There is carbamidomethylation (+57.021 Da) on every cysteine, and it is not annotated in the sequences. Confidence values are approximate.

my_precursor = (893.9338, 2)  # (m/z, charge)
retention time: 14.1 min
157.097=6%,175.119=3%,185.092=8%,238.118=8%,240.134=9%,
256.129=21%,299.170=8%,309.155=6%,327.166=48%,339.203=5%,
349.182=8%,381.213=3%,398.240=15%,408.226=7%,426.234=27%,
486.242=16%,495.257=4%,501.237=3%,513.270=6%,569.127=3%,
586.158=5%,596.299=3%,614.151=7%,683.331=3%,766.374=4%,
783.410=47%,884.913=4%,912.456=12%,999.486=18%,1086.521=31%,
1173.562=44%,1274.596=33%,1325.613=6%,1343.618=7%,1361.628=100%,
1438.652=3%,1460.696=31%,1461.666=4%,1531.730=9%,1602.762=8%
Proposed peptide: SPAAVSTSSSEPSIHSSR (confidence 0.99)
Calculated mass: 1785.8493 Da | Explained intensity: 86% | Cleavages seen: 12 of 17 | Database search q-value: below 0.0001
Fragment matches:
y13 1361.63
b4 327.17
y7 783.41
y12 1274.60
y14 1460.70
y10 1086.52
b5 426.23
b3 256.13
y9 999.49
y4 486.24
a5 398.24
y8 912.46
y15 1531.73
PAA internal 240.13
b2 185.09
y3 349.18
a4 299.17
y16 1602.76
b3-H2O 238.12
y13-H2O 1343.62
b5-H2O 408.23
a2 157.10
b6 513.27
b4-H2O 309.16
PAAV internal 339.20
b6-H2O 495.26
y15^2 766.37
b8-H2O 683.33
b7-H2O 596.30
y1 175.12

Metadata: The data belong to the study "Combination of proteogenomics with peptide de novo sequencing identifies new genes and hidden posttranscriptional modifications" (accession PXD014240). Organism(s): Sordaria macrospora. The sample: strain: R19027 (wild type); genotype: wild type; genome: PRJNA391581; material: mycelium; time: 7 days; medium: BMM liquid medium; method: trypsin digestion, pH 8. Proteins were subjected to digestion with trypsin.